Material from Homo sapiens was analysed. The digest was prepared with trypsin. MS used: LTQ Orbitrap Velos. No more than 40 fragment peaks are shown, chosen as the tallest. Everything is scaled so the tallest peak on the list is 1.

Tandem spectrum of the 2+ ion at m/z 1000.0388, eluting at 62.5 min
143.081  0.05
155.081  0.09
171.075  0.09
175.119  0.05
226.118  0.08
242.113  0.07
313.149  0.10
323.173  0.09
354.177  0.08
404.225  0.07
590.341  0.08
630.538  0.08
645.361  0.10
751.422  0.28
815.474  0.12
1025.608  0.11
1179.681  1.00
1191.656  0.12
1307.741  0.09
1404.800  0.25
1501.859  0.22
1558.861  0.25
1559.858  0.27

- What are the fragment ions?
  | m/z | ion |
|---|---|
| 175.119 | y1 +R |
| 404.225 | y4 +TGA |
| 645.361 | y7 +AGI |
| 815.474 | y9 +GI |
| 1025.608 | y11 +PL |
| 1179.681 | y13 +PG |
| 590.341 | y13 2+ |
| 1307.741 | y15 +GA |
| 1404.800 | y16 +P |
| 1501.859 | y17 +P |
| 751.422 | y17 2+ |
| 1558.861 | y18 +G |
| 242.113 | b3 +SPG |
| 313.149 | b4 +A |
| 155.081 | internal PG |
| 226.118 | internal PGA |
| 323.173 | internal PPGA |
| 354.177 | internal PGAQ |
| 1559.858 | y18 iso1 |

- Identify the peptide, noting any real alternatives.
  SPGAQGPPGAPGPLGIAGITGAR, firm

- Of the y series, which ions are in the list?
  y1, y4, y7, y9, y11, y13, y15, y16, y17 and y18.

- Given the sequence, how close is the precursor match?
  Compared with the calculated m/z (1000.0396), the error amounts to -0.8 ppm.

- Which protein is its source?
  Collagen alpha-1(III) chain (COL3A1, P02461), residues 934 to 956.